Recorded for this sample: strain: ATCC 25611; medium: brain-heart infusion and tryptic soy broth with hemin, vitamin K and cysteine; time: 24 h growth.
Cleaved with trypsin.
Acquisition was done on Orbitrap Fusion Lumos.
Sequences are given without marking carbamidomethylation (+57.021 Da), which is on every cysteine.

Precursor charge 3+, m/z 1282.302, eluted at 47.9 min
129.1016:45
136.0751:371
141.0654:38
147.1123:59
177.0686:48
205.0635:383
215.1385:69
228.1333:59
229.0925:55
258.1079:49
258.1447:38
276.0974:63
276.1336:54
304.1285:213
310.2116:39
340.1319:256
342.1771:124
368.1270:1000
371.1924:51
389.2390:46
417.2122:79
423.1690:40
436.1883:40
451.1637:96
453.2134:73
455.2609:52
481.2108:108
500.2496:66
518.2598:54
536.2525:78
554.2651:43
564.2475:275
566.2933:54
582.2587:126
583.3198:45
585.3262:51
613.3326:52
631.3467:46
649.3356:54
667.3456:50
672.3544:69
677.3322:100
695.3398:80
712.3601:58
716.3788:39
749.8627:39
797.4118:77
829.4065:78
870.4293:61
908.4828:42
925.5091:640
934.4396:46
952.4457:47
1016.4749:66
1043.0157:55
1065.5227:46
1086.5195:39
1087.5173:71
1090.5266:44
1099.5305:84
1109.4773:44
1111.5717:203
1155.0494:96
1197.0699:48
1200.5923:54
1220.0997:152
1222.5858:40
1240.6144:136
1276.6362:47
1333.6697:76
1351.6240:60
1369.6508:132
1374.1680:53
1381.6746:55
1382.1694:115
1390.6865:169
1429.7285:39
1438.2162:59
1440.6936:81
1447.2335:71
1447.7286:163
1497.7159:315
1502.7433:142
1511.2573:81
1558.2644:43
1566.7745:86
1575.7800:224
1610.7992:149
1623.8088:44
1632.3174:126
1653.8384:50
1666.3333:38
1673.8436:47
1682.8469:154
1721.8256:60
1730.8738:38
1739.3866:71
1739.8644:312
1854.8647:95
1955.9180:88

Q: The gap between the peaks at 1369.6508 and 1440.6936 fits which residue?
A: The step is 71.0428; alanine (A) has residue mass 71.0371 and matches it.

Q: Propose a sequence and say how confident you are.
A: M(ox)GYLTIEQINNILQNKTDELGAEEGEPRPADIEK
Match confidence: 0.99
Could also be: nothing close

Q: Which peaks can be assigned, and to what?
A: 129.10 (y1-18); 136.08 (immonium Y); 141.07 (b2-64); 147.11 (y1); 177.07 (a2); 205.06 (b2); 215.14 (int LT); 228.13 (int IN); 229.09 (int NN); 258.11 (int EQ); 258.14 (y2-18); 304.13 (b3-64); 340.13 (a3); 342.18 (int INN); 368.13 (b3); 371.19 (int IEQ); 389.24 (y3); 417.21 (b4-64); 453.21 (a4); 455.26 (int INNI); 481.21 (b4); 518.26 (b5-64); 554.27 (a5); 564.25 (b5-18); 582.26 (b5); 631.35 (b6-64); 667.35 (a6); 672.35 (y6); 677.33 (b6-18); 695.34 (b6); 870.43 (y16^2+); 908.48 (y8-17); 925.51 (y8); 934.44 (b8-18); 952.45 (b8); 1065.52 (b9); 1090.53 (y20-18^2+); 1099.53 (y20^2+); 1111.57 (y10); 1155.05 (y21-17^2+); 1220.10 (y22^2+); 1240.61 (y11); 1276.64 (y23^2+); 1333.67 (y24^2+); 1369.65 (y12); 1381.67 (y25-18^2+); 1382.17 (y25-17^2+); 1390.69 (y25^2+); 1438.22 (y26-18^2+); 1440.69 (y13); 1447.23 (y26^2+); 1447.73 (y26^2+ isotope); 1497.72 (y14); 1502.74 (b13-17); 1511.26 (y27^2+); 1566.77 (y28-18^2+); 1575.78 (y28^2+); 1610.80 (y15); 1623.81 (y29-17^2+); 1632.32 (y29^2+); 1673.84 (y30-18^2+); 1682.85 (y30^2+); 1721.83 (y16-18); 1730.87 (y31-17^2+); 1739.39 (y31^2+); 1854.86 (y17); 1955.92 (y18)

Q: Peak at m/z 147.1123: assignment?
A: The peak at m/z 147.1123 belongs to y1, i.e. the last residue (K), charge 1+.

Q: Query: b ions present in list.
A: b2, b3, b4, b5, b6, b8 and b9.

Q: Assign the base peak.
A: The peak at m/z 368.1270 belongs to b3, i.e. the first 3 residues (MGY), charge 1+.